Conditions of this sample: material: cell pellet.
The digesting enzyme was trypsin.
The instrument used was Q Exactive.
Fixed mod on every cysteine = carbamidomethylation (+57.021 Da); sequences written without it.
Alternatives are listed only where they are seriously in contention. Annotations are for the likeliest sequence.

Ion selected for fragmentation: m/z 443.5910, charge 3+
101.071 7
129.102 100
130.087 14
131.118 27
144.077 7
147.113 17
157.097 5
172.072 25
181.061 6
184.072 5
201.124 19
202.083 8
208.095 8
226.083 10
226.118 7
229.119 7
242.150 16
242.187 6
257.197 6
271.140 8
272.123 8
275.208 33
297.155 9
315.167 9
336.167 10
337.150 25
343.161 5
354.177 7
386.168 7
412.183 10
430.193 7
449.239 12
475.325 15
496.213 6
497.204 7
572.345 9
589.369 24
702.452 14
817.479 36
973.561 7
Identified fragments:
y(1) 147.113
y(2) 275.208
y(4) 475.325
y(5) 589.369
y(6) 702.452
y(7) 817.479
y(9) 973.561
b(2) 242.150
y(1)-H2O 129.102
y(1)-NH3 130.087
y(2)-H2O 257.197
y(5)-NH3 572.345
NGV internal 271.140
GVD internal 272.123
INS-H2O internal 297.155
INS internal 315.167
DIN internal 343.161
NGVD internal 386.168
DINS internal 430.193
imm(Q) 101.071
Best match: IQNGVDINSIKK
How sure: very strong, 99%
PTMs: none; Bonds covered: 8 of 11; Neutral mass: 1327.751 Da